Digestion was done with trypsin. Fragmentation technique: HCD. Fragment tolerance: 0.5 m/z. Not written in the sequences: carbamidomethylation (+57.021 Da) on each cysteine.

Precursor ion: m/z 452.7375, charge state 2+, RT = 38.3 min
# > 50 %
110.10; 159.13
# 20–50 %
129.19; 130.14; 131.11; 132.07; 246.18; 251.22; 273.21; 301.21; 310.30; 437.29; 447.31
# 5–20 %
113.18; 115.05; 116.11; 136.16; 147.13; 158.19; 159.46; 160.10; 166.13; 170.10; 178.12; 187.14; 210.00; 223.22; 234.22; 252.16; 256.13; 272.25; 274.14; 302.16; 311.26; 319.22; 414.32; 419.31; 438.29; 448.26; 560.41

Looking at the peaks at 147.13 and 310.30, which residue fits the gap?
Gap: 163.17 | Match: tyrosine (Y) | Residue mass: 163.06

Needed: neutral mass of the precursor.
Multiplying (m/z − 1.00728) by 2 gives a neutral mass of 903.460 Da.

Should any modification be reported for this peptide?
No, none to report.

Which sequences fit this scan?
ASWIHYK 0.98

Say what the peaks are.
  147.13 y1
  310.30 y2
  447.31 y3
  560.41 y4
  129.19 y1-H2O
  130.14 y1-NH3
  131.11 a2
  110.10 immonium H
  136.16 immonium Y
  448.26 y3 iso1

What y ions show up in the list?
y1, y2, y3 and y4.

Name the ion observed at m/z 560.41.
That peak, m/z 560.41, is y4: the last 4 residues (IHYK), charge 1+.